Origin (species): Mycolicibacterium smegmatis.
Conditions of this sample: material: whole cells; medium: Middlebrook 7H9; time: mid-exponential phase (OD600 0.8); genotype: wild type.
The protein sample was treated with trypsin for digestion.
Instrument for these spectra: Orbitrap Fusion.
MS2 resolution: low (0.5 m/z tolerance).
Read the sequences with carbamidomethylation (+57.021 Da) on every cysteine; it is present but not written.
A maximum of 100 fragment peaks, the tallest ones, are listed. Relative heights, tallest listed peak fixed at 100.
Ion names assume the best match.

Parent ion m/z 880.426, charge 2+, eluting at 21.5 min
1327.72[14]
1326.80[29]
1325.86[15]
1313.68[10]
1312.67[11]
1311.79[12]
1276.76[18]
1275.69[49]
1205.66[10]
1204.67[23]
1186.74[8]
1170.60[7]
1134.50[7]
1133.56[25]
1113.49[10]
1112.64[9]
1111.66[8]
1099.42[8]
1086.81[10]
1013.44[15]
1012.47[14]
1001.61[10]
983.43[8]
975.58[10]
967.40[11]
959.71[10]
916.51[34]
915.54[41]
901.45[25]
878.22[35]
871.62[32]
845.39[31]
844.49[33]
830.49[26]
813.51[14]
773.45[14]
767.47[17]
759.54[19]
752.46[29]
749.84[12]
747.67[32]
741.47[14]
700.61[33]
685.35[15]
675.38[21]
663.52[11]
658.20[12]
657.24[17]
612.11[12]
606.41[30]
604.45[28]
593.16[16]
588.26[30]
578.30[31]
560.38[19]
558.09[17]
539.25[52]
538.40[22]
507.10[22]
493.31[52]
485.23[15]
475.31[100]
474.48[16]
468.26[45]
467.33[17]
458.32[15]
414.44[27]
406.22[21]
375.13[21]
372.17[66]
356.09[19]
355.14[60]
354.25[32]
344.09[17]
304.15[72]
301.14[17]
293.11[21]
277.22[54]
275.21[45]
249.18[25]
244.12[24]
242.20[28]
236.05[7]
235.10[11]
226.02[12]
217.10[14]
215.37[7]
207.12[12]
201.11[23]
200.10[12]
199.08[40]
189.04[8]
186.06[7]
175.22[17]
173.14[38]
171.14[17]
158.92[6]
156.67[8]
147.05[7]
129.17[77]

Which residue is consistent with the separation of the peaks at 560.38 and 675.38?
The separation is 115.00, consistent with aspartate (D) at residue mass 115.03.

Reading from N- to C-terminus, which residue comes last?
The residue is serine (S).

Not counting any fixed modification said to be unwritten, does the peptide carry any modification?
The answer is no.

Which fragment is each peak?
* 207.12 = y2 +TS
* 304.15 = y3 +P
* 375.13 = y4 +A
* 560.38 = y6 +GK
* 675.38 = y7 +D
* 975.58 = y10 +DGK
* 1133.56 = y12 +GT
* 1204.67 = y13 +A
* 1275.69 = y14 +A
* 244.12 = b2 +QD
* 372.17 = b3 +Q
* 485.23 = b4 +L
* 189.04 = y2-H2O
* 657.24 = y7-H2O
* 226.02 = b2-H2O
* 354.25 = b3-H2O
* 355.14 = b3-NH3
* 467.33 = b4-H2O
* 468.26 = b4-NH3
* 538.40 = b5-H2O
* 767.47 = b8-H2O
* 344.09 = a3
* 539.25 = b5-NH3 or y11^2
* 871.62 = precursor-H2O^2
* 356.09 = b3-NH3 isotope
* 1134.50 = y12 isotope
* 1205.66 = y13 isotope
* 1276.76 = y14 isotope

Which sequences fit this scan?
QDQLAAGTDGKDGKAPTS
Confidence: 0.99
Runners-up: none

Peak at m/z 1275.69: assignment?
m/z 1275.69 is assigned as y14, that is, the last 14 residues (AAGTDGKDGKAPTS), charge 1+.

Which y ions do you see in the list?
y2, y3, y4, y6, y7, y10, y12, y13 and y14.

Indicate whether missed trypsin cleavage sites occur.
After K11 and K14; 2 in total.